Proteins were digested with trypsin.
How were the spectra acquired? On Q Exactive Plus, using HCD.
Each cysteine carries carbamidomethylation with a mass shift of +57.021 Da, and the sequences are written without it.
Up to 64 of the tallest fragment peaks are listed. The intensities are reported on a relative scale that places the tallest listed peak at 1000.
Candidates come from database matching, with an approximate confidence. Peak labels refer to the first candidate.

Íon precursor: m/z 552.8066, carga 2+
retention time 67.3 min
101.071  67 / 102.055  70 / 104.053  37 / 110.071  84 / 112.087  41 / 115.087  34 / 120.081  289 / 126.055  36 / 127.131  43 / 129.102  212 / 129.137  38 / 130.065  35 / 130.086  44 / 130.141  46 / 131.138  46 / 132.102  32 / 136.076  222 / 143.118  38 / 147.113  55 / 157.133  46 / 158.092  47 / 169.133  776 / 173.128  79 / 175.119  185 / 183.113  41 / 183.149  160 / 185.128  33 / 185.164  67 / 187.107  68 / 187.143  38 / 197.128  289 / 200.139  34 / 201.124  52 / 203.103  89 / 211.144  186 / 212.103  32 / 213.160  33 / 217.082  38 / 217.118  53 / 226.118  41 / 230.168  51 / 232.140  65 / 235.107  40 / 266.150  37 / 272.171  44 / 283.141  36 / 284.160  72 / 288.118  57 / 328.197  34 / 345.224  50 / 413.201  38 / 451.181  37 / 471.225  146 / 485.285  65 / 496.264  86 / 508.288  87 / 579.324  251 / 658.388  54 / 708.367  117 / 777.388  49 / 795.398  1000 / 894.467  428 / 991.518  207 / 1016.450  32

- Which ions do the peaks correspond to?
    102.055 imm. E
  112.087 imm. R-17
  136.076 imm. Y
  158.092 y1-17
  169.133 internal-PV-28
  175.119 y1
  183.149 a2
  187.107 internal-VS
  197.128 internal-PV
  211.144 b2
  217.082 internal-SE
  232.140 y2
  235.107 internal-AY
  266.150 internal-PVS-18
  284.160 internal-PVS
  288.118 internal-SEA
  328.197 y3-17
  345.224 y3
  413.201 internal-PVSE
  451.181 internal-SEAY
  496.264 y9(2+)
  508.288 y4
  579.324 y5
  708.367 y6
  777.388 y7-18
  795.398 y7
  894.467 y8
  991.518 y9

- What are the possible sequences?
  IPVSEAYLGR (prob. 99%)

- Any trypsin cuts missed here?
  There are none.

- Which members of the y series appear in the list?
  y1, y2, y3, y4, y5, y6, y7, y8 and y9.

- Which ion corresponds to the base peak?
  The peak at m/z 795.398 comes from y7, that is, the last 7 residues (SEAYLGR), charge 1+.